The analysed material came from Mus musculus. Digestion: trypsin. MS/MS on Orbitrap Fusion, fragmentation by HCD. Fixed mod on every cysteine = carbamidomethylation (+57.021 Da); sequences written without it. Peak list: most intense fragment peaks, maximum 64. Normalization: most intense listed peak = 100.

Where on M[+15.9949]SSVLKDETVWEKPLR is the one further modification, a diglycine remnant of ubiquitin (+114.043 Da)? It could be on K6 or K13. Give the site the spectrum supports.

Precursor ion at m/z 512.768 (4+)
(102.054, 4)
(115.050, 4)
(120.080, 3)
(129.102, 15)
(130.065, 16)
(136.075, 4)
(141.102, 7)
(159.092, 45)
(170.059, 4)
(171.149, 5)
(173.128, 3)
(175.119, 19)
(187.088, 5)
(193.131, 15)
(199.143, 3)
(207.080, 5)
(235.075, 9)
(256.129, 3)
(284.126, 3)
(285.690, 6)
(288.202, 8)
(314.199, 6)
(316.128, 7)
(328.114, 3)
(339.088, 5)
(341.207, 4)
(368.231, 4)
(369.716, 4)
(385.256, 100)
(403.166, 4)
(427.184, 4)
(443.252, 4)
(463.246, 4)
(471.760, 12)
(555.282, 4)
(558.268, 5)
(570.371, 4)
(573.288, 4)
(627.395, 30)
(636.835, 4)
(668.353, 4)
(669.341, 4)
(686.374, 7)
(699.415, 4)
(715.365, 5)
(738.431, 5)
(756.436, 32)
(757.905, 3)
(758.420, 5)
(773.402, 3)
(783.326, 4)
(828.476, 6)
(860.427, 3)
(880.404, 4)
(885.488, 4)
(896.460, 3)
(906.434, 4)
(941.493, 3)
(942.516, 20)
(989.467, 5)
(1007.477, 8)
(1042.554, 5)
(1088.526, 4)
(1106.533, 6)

The modified site is K13, giving M[+15.9949]SSVLKDETVWEK[+114.0429]PLR. y6²⁺ at 471.760, y4 at 627.395 and y5 at 756.436 can be matched with the modification on K13, but not with it on K6.

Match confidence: high
Annotated peaks:
  102.054 Imm-E
  159.092 Imm-W
  175.119 y1
  193.131 y3²⁺
  207.080 a2
  235.075 b2
  288.202 y2
  314.199 y4²⁺
  316.128 int. WE
  368.231 y3-NH3
  369.716 y5-H2O²⁺
  385.256 y3
  403.166 b4-H2O
  463.246 y6-NH3²⁺
  471.760 y6²⁺
  558.268 int. WEK[+114.0429]
  627.395 y4
  738.431 y5-H2O
  756.436 y5
  757.905 y11²⁺
  906.434 b8
  942.516 y6
  989.467 b9-H2O
  1007.477 b9
  1088.526 b10-H2O
  1106.533 b10